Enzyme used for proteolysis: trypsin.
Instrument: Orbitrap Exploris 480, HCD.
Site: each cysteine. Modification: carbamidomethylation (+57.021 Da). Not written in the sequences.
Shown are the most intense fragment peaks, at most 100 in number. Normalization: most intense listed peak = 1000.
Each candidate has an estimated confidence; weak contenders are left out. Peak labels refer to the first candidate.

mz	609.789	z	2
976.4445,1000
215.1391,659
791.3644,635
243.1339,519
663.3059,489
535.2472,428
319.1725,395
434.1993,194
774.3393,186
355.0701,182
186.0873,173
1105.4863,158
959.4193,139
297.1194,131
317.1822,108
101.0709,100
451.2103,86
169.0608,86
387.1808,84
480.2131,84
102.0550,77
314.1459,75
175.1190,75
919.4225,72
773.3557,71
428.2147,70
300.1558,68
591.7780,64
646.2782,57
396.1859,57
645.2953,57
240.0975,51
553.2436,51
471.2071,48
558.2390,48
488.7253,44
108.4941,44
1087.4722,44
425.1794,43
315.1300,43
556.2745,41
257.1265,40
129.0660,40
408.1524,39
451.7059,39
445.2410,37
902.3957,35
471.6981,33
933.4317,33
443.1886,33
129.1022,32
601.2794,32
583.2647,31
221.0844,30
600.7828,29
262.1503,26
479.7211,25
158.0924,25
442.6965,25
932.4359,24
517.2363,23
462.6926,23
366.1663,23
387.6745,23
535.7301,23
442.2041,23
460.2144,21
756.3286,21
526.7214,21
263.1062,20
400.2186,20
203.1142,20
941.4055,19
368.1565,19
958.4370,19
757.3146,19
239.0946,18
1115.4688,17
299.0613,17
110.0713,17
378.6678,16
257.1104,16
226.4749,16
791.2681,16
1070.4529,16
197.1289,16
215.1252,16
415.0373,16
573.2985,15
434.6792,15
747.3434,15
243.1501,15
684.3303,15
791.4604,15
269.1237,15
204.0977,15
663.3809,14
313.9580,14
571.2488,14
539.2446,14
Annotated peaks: y(1)+ +R (175.12), y(2)+ +S (262.15), y(3)+ +G (319.17), y(4)+ +D (434.20), y(5)+ +T (535.25), y(6)+ +Q (663.31), y(7)+ +Q (791.36), y(7)++ (396.19), y(8)+ +Q (919.42), y(8)++ (460.21), y(9)+ +G (976.44), y(9)++ (488.73), y(10)+ +E (1105.49), y(10)++ (553.24), b(2)+ +LE (243.13), b(3)+ +G (300.16), b(4)+ +Q (428.21), b(5)+ +Q (556.27), b(6)+ +Q (684.33), y(1)-NH3+ (158.09), y(5)-H2O+ (517.24), y(6)-H2O+ (645.30), y(6)-NH3+ (646.28), y(7)-H2O+ (773.36), y(7)-NH3+ (774.34), y(7)-H2O++ (387.18), y(7)-NH3++ (387.67), y(8)-NH3+ (902.40), y(8)-H2O++ (451.21), y(8)-NH3++ (451.71), y(9)-H2O+ (958.44), y(9)-NH3+ (959.42), y(9)-H2O++ (479.72), y(9)-NH3++ (480.21), y(10)-H2O+ (1087.47), b(5)-NH3+ (539.24), a(2)+ (215.14), a(4)+ (400.22), p-H2O++ (600.78), p-NH3++ (601.28), GQ internal (186.09), QQ internal (257.13), EGQ-H2O internal (297.12), GQQ internal (314.15), EGQ internal (315.13), GQQQ internal (442.20), EGQQ internal (443.19), immonium Q (101.07), immonium E (102.06)
Best candidate: LEGQQQTDGSR
Confidence in the match: 99%
Molecular formula: C47H79N17O21
Explained intensity: 81%
Neutral mass: 1217.563 Da